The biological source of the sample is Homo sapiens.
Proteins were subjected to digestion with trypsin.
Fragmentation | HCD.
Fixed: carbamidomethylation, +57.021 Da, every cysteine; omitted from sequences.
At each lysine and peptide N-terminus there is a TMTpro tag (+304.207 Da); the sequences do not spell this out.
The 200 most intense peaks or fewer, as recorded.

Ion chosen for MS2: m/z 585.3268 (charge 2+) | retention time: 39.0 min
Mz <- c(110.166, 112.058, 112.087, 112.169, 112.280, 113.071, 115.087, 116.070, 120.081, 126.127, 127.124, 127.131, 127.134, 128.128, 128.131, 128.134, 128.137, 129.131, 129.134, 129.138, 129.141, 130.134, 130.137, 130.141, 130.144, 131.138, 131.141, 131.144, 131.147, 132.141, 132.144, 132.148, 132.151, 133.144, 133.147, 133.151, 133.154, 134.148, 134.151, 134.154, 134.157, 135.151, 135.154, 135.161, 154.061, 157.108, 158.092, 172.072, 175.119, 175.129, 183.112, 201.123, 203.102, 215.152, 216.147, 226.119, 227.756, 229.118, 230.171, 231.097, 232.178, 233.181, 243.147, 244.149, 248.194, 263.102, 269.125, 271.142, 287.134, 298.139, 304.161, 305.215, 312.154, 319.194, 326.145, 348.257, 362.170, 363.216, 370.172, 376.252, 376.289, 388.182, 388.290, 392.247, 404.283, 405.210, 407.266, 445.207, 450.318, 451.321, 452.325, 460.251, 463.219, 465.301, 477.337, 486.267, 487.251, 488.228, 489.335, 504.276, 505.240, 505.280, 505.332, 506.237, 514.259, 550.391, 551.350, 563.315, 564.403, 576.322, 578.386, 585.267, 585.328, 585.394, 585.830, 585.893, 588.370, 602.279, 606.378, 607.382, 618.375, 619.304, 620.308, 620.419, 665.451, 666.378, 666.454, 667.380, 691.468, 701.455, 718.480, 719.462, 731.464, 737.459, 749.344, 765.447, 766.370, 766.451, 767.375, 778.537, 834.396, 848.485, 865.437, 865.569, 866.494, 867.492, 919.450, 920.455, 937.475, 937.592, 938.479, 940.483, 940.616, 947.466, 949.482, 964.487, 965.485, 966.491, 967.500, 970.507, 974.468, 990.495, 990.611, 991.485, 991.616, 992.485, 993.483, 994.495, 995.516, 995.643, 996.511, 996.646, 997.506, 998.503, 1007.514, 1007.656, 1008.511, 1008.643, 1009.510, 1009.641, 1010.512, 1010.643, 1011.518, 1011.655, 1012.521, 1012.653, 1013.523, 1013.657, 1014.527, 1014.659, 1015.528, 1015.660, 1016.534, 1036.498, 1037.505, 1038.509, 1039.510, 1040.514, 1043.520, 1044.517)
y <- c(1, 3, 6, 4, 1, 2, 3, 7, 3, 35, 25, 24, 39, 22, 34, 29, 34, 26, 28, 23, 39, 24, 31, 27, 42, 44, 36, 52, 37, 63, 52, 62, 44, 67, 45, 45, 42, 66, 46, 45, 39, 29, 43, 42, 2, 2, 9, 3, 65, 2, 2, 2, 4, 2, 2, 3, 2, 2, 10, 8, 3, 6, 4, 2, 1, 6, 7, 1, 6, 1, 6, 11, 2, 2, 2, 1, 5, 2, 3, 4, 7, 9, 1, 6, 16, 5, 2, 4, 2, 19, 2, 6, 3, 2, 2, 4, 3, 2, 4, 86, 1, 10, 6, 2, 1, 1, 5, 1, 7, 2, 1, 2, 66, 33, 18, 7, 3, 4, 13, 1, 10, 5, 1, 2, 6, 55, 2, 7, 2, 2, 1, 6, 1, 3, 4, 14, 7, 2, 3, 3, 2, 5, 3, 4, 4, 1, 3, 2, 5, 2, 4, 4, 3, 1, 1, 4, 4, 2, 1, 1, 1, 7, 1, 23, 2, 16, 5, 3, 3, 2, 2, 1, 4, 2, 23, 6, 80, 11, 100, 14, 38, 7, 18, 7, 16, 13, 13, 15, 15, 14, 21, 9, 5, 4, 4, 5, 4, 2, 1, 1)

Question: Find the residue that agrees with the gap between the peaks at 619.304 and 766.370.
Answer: The observed gap, 147.066, agrees with the residue mass of phenylalanine (F), 147.068.

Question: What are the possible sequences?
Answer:
  VFDVTER, 99%

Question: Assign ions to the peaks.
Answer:
112.087,imm. R-NH3
120.081,imm. F
126.127,reporter ion
127.124,reporter ion
127.131,reporter ion
127.134,reporter ion
128.128,reporter ion
128.131,reporter ion
128.134,reporter ion
128.137,reporter ion
129.131,reporter ion
129.134,reporter ion
129.138,reporter ion
129.141,reporter ion
130.134,reporter ion
130.137,reporter ion
130.141,reporter ion
130.144,reporter ion
131.138,reporter ion
131.141,reporter ion
131.144,reporter ion
131.147,reporter ion
132.141,reporter ion
132.144,reporter ion
132.148,reporter ion
132.151,reporter ion
133.144,reporter ion
133.147,reporter ion
133.151,reporter ion
133.154,reporter ion
134.148,reporter ion
134.151,reporter ion
134.154,reporter ion
134.157,reporter ion
135.151,reporter ion
135.154,reporter ion
135.161,reporter ion
157.108,y1-H2O
158.092,y1-NH3
175.119,y1
287.134,y2-NH3
304.161,y2
305.215,cleaved tag
362.170,FDV internal
376.289,a1
388.182,y3-NH3
404.283,b1
405.210,y3
463.219,FDVT internal
486.267,y4-H2O
487.251,y4-NH3
504.276,y4
505.280,y4 isotope
551.350,b2
576.322,prec-H2O^2+
585.328,prec^2+
585.830,prec^2+ isotope
602.279,y5-NH3
619.304,y5
620.308,y5 isotope
666.378,b3
667.380,b3 isotope
749.344,y6-NH3
765.447,b4
766.370,y6
766.451,b4 isotope
767.375,y6 isotope
848.485,b5-H2O
866.494,b5
867.492,b5 isotope

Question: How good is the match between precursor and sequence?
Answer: Calculation gives m/z 585.3279, hence an error of -1.9 ppm.